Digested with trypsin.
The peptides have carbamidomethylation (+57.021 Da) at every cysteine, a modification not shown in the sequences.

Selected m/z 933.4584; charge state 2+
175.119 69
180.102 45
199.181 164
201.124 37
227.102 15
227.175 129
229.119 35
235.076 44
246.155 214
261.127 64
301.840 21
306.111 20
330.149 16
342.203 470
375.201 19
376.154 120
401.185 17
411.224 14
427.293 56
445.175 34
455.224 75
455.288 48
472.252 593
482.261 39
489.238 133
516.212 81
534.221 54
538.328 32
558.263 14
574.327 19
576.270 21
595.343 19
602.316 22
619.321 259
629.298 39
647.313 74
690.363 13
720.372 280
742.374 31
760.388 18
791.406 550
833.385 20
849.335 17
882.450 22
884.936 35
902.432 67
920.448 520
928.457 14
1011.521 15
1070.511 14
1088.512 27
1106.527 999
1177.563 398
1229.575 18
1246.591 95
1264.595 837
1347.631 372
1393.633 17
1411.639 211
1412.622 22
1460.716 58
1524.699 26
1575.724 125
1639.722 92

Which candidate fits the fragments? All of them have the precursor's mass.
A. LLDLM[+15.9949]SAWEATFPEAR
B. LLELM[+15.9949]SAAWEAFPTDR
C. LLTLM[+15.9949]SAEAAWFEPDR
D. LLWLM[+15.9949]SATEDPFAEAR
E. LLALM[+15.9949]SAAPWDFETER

A - LLDLM[+15.9949]SAWEATFPEAR. How many b and y ions does each candidate match? 18 for A, 3 for B, 3 for C, 7 for D and 3 for E.

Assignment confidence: secure
Peaks accounted for: 175.119 (y_1), 246.155 (y_2), 375.201 (y_3), 472.252 (y_4), 619.321 (y_5), 720.372 (y_6), 791.406 (y_7), 920.448 (y_8), 1106.527 (y_9), 1177.563 (y_10), 1264.595 (y_11), 1411.639 (y_12), 1524.699 (y_13), 227.175 (b_2), 342.203 (b_3), 455.288 (b_4), 602.316 (b_5), 760.388 (b_7), 455.224 (y_4-NH3), 902.432 (y_8-H2O), 1088.512 (y_9-H2O), 1246.591 (y_11-H2O), 1347.631 (y_12-CH4SO), 1393.633 (y_12-H2O), 1460.716 (y_13-CH4SO), 538.328 (b_5-CH4SO), 742.374 (b_7-H2O), 928.457 (b_8-H2O), 1011.521 (b_9-CH4SO), 1229.575 (b_11-H2O), 199.181 (a_2), 427.293 (a_4), 574.327 (a_5), 201.124 (int. LD-CO), 227.102 (int. PE), 229.119 (int. LD), 235.076 (int. M[+15.9949]S), 261.127 (int. LM[+15.9949]), 306.111 (int. M[+15.9949]SA), 376.154 (int. DLM[+15.9949]), 489.238 (int. LDLM[+15.9949])